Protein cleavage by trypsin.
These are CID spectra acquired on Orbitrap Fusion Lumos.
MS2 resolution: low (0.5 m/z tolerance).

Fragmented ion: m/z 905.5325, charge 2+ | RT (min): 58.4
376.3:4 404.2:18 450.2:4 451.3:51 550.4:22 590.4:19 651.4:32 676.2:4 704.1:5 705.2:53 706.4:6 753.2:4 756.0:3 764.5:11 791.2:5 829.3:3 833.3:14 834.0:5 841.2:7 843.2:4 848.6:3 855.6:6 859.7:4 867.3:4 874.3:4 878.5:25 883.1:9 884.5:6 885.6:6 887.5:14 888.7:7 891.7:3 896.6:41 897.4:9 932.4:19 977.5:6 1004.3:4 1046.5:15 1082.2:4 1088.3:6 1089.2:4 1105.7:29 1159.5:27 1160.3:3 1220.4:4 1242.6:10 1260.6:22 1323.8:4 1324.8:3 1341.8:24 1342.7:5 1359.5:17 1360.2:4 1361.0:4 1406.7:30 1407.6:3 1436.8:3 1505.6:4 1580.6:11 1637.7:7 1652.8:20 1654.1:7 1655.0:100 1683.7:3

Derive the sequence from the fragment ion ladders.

The neutral mass is 1809.050 Da for the 2+ precursor at m/z 905.5325.

For the y series, read from the C-terminus and start from water plus a proton (19.018):
y1 451.3: +432.3 = K(+304.21)
y2 550.4: +99.1 = V
y3 651.4: +101.0 = T
y4 764.5: +113.1 = L/I
y5 878.5: +114.0 = N
y6 977.5: +99.0 = V
y7 1105.7: +128.2 = Q
y ion 1406.7: +301.0 = a gap consistent with D + W
From the last y ion to the whole peptide (MH+): 403.4 = V with the terminal +304.21

b fragments, read from the N-terminus, starting with one proton (1.007):
b1 404.2: +403.2 = V with the terminal +304.21
b ion 590.4: +186.2 = a gap consistent with W, or A + D, or E + G, or S + V
b ion 705.2: +114.8 = D
b ion 833.3: +128.1 = Q
b ion 932.4: +99.1 = V
b ion 1046.5: +114.1 = N
b ion 1159.5: +113.0 = L/I
b ion 1260.6: +101.1 = T
What remains between the final b ion and the whole peptide (MH+, less water)? 531.4 = a gap consistent with K(+304.21) + V

So far the sequence reads [+304.2071]-V[186.2 Da]DQVNLTVK[+304.2071], with masses in place of the unread parts. Leu and Ile weigh the same, so both are written L.

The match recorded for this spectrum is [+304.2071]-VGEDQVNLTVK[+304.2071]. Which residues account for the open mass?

The gap of 186.2 is GE, calculated 186.064.
The whole peptide comes to 1809.049 Da, against 1809.050 measured.

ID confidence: confident, 99%
Ions assigned:
376.3,a1+
404.2,b1+
451.3,y1+
550.4,y2+
590.4,b3+
651.4,y3+
705.2,b4+
706.4,b4+ 13C
764.5,y4+
833.3,b5+
878.5,y5+
896.6,precursor-H2O++
932.4,b6+
977.5,y6+
1046.5,b7+
1105.7,y7+
1159.5,b8+
1242.6,b9-H2O+
1260.6,b9+
1341.8,b10-H2O+
1406.7,y10+
1407.6,y10+ 13C